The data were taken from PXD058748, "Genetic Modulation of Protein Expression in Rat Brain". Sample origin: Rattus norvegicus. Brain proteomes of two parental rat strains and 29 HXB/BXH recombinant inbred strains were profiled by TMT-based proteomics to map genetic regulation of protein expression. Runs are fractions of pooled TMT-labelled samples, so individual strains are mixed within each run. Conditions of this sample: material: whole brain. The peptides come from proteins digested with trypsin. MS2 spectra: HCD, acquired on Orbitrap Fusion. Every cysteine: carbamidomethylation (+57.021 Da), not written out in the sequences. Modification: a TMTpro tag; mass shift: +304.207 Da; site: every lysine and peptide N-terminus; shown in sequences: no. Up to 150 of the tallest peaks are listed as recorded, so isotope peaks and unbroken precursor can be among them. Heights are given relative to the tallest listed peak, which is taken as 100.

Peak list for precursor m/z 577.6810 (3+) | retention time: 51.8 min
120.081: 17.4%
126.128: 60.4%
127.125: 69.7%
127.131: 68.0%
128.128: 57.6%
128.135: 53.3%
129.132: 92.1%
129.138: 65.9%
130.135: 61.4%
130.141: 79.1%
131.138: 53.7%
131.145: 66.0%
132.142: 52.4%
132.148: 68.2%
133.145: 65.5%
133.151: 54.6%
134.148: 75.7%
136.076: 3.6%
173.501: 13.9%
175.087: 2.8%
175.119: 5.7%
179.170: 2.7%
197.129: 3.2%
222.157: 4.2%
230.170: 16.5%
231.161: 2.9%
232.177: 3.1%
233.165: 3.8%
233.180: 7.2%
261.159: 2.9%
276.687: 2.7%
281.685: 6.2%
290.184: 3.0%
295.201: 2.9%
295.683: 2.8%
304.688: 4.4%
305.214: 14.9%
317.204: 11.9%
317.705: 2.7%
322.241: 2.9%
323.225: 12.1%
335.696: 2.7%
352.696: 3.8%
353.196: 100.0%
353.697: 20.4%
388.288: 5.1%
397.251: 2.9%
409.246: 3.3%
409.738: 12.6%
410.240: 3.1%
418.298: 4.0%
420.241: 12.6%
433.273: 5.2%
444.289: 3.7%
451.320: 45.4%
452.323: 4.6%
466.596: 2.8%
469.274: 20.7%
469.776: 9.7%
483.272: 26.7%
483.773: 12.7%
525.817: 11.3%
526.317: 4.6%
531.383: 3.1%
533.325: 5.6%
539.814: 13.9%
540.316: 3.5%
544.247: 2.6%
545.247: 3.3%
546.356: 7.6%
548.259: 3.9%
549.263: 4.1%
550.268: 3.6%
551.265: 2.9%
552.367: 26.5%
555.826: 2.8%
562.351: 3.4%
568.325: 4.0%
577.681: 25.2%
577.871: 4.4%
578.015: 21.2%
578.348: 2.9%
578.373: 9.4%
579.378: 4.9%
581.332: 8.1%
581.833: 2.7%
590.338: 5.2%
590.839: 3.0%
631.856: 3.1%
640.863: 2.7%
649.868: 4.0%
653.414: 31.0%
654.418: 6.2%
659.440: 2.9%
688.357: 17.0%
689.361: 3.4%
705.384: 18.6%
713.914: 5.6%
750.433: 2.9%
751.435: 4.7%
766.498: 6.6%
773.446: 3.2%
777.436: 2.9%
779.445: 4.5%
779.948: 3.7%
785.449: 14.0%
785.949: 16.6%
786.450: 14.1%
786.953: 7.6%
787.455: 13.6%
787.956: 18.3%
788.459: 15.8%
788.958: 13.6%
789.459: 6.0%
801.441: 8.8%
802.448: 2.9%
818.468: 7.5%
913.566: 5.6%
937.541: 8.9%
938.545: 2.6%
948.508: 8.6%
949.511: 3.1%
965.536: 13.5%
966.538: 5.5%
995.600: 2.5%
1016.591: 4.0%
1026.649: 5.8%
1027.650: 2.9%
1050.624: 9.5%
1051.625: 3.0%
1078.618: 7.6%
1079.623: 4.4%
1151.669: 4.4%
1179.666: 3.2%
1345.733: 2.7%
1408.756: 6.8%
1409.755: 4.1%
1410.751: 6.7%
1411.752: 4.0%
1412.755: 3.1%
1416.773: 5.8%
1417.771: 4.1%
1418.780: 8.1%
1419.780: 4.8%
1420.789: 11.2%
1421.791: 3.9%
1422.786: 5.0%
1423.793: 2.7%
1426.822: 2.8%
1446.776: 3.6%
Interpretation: REDIFLTTK, 50%; alternatively REDIFITTK, 50%
Neutral mass: 1730.021 Da
Fragment assignments (top candidate): imm(F) = 120.081, reporter = 126.128, reporter = 127.125, reporter = 127.131, reporter = 128.128, reporter = 128.135, reporter = 129.132, reporter = 129.138, reporter = 130.135, reporter = 130.141, reporter = 131.138, reporter = 131.145, reporter = 132.142, reporter = 132.148, reporter = 133.145, reporter = 133.151, reporter = 134.148, b1²⁺ = 231.161, internal IF-CO = 233.165, internal IF = 261.159, y2²⁺ = 276.687, b2²⁺ = 295.683, cleaved tag = 305.214, b3²⁺ = 353.196, b3²⁺ 13C = 353.697, b4²⁺ = 409.738, b4²⁺ 13C = 410.240, y1 = 451.320, y1 13C = 452.323, b5²⁺ = 483.272, b5²⁺ 13C = 483.773, b6²⁺ = 539.814, b6²⁺ 13C = 540.316, y2 = 552.367, p³⁺ = 577.681, p³⁺ 13C = 578.015, p³⁺ 13C2 = 578.348, b7-H2O²⁺ = 581.332, b7-H2O²⁺ 13C = 581.833, b7²⁺ = 590.338, b7²⁺ 13C = 590.839, b8-H2O²⁺ = 631.856, b8²⁺ = 640.863, y3 = 653.414, y3 13C = 654.418, b3-NH3 = 688.357, b3-NH3 13C = 689.361, b3 = 705.384, y4 = 766.498, b4-NH3 = 801.441, b4-NH3 13C = 802.448, b4 = 818.468, y5 = 913.566, a5 = 937.541, a5 13C = 938.545, b5-NH3 = 948.508, b5-NH3 13C = 949.511, b5 = 965.536, b5 13C = 966.538, y6 = 1026.649, y6 13C = 1027.650, a6 = 1050.624, a6 13C = 1051.625, b6 = 1078.618, b6 13C = 1079.623, a7 = 1151.669, b7 = 1179.666